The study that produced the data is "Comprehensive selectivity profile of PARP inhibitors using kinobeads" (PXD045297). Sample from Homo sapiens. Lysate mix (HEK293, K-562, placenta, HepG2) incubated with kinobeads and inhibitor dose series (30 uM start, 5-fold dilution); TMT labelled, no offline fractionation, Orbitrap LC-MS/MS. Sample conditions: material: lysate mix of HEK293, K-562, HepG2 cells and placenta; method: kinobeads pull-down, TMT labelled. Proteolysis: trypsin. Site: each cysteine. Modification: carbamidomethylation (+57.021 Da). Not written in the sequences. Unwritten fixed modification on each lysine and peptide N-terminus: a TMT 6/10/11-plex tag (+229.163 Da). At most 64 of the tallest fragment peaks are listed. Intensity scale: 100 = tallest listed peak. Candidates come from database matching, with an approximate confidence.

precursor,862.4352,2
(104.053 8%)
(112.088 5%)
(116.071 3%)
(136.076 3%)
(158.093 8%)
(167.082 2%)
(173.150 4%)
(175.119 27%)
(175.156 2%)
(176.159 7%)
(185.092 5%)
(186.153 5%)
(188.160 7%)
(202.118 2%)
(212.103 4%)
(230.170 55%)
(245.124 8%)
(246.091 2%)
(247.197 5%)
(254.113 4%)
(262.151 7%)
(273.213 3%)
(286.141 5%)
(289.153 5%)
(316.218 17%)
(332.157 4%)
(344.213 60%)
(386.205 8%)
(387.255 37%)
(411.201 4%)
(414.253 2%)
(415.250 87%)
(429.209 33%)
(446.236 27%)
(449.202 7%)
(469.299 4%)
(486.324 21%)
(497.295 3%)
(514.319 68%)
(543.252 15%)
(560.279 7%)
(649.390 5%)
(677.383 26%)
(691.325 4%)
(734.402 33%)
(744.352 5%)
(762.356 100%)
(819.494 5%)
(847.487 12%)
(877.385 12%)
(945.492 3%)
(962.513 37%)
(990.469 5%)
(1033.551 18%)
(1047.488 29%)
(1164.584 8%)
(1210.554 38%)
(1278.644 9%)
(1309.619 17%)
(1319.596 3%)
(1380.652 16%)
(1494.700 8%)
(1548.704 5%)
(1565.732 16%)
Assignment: NAVYGIDAMNPSSR
Est. probability: 0.99
Alternatives: none found
Calculated mass: 1722.8562 Da
Precursor mass error: -0.2 ppm
Share of listed intensity explained: 90%
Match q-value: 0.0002
Source protein: Eukaryotic translation initiation factor 3 subunit J (EIF3J, O75822)
Location: 140-153
Taxon: Homo sapiens
Fragment assignments:
(104.053 8%) imm. M
(112.088 5%) imm. R-17
(116.071 3%) ?
(136.076 3%) imm. Y
(158.093 8%) y1-17
(167.082 2%) int. PS-18
(173.150 4%) ?
(175.119 27%) y1
(175.156 2%) ?
(176.159 7%) ?
(185.092 5%) int. PS
(186.153 5%) ?
(188.160 7%) ?
(202.118 2%) ?
(212.103 4%) int. NP
(230.170 55%) cleaved tag
(245.124 8%) y2-17
(246.091 2%) int. MN
(247.197 5%) ?
(254.113 4%) ?
(262.151 7%) y2
(273.213 3%) ?
(286.141 5%) int. GID
(289.153 5%) ?
(316.218 17%) a1
(332.157 4%) y3-17
(344.213 60%) b1
(386.205 8%) ?
(387.255 37%) a2
(411.201 4%) ?
(414.253 2%) ?
(415.250 87%) b2
(429.209 33%) y4-17
(446.236 27%) y4
(449.202 7%) int. YGID
(469.299 4%) ?
(486.324 21%) a3
(497.295 3%) b3-17
(514.319 68%) b3
(543.252 15%) y5-17
(560.279 7%) y5
(649.390 5%) a4
(677.383 26%) b4
(691.325 4%) y6
(734.402 33%) b5
(744.352 5%) y7-18
(762.356 100%) y7
(819.494 5%) a6
(847.487 12%) b6
(877.385 12%) y8
(945.492 3%) b7-17
(962.513 37%) b7
(990.469 5%) y9
(1033.551 18%) b8
(1047.488 29%) y10
(1164.584 8%) b9
(1210.554 38%) y11
(1278.644 9%) b10
(1309.619 17%) y12
(1319.596 3%) ?
(1380.652 16%) y13
(1494.700 8%) ?
(1548.704 5%) ?
(1565.732 16%) ?